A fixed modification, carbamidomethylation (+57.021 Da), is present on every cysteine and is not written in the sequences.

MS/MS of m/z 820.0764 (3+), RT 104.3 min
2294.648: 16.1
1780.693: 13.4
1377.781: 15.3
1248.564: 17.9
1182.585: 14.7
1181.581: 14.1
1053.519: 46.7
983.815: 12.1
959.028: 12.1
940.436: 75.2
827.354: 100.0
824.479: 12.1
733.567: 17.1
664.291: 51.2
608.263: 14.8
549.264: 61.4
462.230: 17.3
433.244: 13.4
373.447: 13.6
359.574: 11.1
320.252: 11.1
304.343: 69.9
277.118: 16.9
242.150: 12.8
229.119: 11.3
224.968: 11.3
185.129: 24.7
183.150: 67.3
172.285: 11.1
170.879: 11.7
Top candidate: AIFEPFGTVESVQLIYDSETGR (probable, 90%)
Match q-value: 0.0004
Identified fragments:
2294.648: 16.1 = unassigned
1780.693: 13.4 = unassigned
1377.781: 15.3 = unassigned
1248.564: 17.9 = unassigned
1182.585: 14.7 = y10+ isotope
1181.581: 14.1 = y10+
1053.519: 46.7 = y9+
983.815: 12.1 = unassigned
959.028: 12.1 = unassigned
940.436: 75.2 = y8+
827.354: 100.0 = y7+
824.479: 12.1 = unassigned
733.567: 17.1 = unassigned
664.291: 51.2 = y6+
608.263: 14.8 = unassigned
549.264: 61.4 = y5+
462.230: 17.3 = y4+
433.244: 13.4 = unassigned
373.447: 13.6 = unassigned
359.574: 11.1 = unassigned
320.252: 11.1 = unassigned
304.343: 69.9 = unassigned
277.118: 16.9 = int FE
242.150: 12.8 = int QL
229.119: 11.3 = int VE
224.968: 11.3 = unassigned
185.129: 24.7 = b2+
183.150: 67.3 = unassigned
172.285: 11.1 = unassigned
170.879: 11.7 = unassigned

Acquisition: Digestion was done with trypsin. What were the spectra measured on? Q Exactive.